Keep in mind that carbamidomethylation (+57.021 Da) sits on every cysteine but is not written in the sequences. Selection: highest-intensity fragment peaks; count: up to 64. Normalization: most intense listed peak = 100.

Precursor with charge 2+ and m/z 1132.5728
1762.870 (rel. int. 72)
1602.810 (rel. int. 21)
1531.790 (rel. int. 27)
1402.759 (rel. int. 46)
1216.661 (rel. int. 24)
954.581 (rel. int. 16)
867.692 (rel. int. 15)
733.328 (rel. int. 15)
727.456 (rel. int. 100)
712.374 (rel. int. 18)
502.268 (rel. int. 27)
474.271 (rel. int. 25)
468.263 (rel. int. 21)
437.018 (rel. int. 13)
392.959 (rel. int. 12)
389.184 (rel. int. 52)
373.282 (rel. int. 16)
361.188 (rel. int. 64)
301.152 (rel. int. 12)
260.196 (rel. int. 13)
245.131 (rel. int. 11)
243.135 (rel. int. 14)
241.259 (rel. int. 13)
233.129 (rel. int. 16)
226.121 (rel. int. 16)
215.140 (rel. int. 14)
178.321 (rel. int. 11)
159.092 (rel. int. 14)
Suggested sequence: AGPYICAEWDFGGLPAWLLK (firm, 99%)
Modified residues: only the fixed ones; Molecular formula: C109H154N24O27S; Precursor mass error: +7.7 ppm; Share of listed intensity explained: 79%; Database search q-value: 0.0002; From protein: Beta-galactosidase (NEMVEDRAFT_v1g167821, A7S8R3)
Annotation:
  260.196 y2+
  373.282 y3+
  727.456 y6+
  954.581 y9+
  1216.661 y11+
  1402.759 y12+
  1531.790 y13+
  1602.810 y14+
  1762.870 y15+
  226.121 b3+
  389.184 b4+
  502.268 b5+
  733.328 b7+
  361.188 a4+
  474.271 a5+
  468.263 LPAW internal
  159.092 immonium W

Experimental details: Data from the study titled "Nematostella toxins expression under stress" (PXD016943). Sample source (organism): Nematostella vectensis. Sample details: material: whole polyps (3 females pooled); strain: North Carolina population; treatment: control (20 °C, normal conditions). The digest was prepared with trypsin. Spectra were recorded on Q Exactive using HCD fragmentation.